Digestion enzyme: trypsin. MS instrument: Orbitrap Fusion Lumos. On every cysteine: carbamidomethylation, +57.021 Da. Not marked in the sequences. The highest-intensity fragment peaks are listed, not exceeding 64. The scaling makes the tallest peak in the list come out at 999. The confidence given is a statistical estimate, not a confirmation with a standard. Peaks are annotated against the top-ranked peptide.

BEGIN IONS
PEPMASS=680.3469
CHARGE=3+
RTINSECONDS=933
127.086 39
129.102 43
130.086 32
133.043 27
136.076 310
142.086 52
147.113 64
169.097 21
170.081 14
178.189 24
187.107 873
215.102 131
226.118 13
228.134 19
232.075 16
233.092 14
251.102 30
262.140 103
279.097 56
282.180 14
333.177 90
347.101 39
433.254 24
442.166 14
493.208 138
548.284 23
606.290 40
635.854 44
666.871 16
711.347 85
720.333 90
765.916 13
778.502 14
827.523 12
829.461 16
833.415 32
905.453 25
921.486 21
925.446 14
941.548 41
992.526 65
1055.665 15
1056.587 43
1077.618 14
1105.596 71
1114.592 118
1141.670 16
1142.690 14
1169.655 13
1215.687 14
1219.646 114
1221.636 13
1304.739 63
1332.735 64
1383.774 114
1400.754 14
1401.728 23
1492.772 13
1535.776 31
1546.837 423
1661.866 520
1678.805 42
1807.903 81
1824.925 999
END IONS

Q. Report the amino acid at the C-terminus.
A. Lysine (K)

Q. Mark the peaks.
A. 147.113 -> y1 | 262.140 -> y2 | 333.177 -> y3 | 493.208 -> y4 | 606.290 -> y5 | 720.333 -> y6 | 833.415 -> y7 | 1114.592 -> y10 | 635.854 -> y11(2+) | 1383.774 -> y12 | 1661.866 -> y14 | 1824.925 -> y15 | 215.102 -> b2 | 925.446 -> b7 | 1546.837 -> b13 | 129.102 -> y1-H2O | 130.086 -> y1-NH3 | 1807.903 -> y15-NH3 | 187.107 -> a2 | 228.134 -> internal LN | 232.075 -> internal CA | 251.102 -> internal YD-CO | 279.097 -> internal YD | 282.180 -> internal PIA | 347.101 -> internal CAD | 433.254 -> internal YLR | 548.284 -> internal DYLR | 133.043 -> immonium C(cam) | 136.076 -> immonium Y

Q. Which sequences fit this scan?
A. DVYDYLRPIALNLCADK (confidence 99%)

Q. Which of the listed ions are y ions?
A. y1, y2, y3, y4, y5, y6, y7, y10, y11, y12, y14 and y15.

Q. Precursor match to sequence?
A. The deviation from the calculated m/z of 680.3471 is -0.2 ppm.

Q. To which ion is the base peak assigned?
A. The ion y15 gives the peak at m/z 1824.925; it corresponds to the last 15 residues (YDYLRPIALNLCADK), charge 1+.

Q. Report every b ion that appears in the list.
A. b2, b7 and b13.